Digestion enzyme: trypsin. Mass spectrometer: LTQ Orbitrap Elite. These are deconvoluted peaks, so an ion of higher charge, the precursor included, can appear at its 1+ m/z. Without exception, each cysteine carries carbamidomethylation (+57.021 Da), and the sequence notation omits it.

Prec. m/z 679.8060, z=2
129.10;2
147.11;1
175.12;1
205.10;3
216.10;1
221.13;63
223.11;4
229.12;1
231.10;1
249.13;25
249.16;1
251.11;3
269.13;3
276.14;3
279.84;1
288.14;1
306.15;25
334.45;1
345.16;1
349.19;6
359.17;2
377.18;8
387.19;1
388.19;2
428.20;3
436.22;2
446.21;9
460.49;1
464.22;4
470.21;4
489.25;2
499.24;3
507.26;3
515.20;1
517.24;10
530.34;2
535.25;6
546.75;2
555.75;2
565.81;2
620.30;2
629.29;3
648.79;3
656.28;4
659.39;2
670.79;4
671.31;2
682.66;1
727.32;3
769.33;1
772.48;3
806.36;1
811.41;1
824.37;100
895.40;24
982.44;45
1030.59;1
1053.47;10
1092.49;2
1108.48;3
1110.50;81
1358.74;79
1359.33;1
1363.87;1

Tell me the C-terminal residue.
Lysine (K).

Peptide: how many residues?
Length: 13 residues.

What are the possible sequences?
{"TFGASAPAGECYK": 0.99}

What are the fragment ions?
y1-H2O = 129.10, y1 = 147.11, int(FG) = 205.10, int(GAS) = 216.10, a2 = 221.13, b2 = 249.13, int(FGA) = 276.14, b3-H2O = 288.14, b3 = 306.15, a4 = 349.19, b4-H2O = 359.17, b4 = 377.18, a5 = 436.22, b5-H2O = 446.21, b5 = 464.22, y3 = 470.21, a6 = 507.26, int(PAGEC) = 515.20, b6-H2O = 517.24, b6 = 535.25, y11-H2O 2+ = 546.75, y11 2+ = 555.75, y12 2+ = 629.29, y5 = 656.28, y6 = 727.32, y7-H2O = 806.36, y7 = 824.37, y8 = 895.40, y9 = 982.44, y10 = 1053.47, y11-H2O = 1092.49, y11 = 1110.50

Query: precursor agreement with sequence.
Compared with the calculated m/z (679.8059), the error amounts to +0.1 ppm.

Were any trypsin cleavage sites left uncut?
Zero missed sites.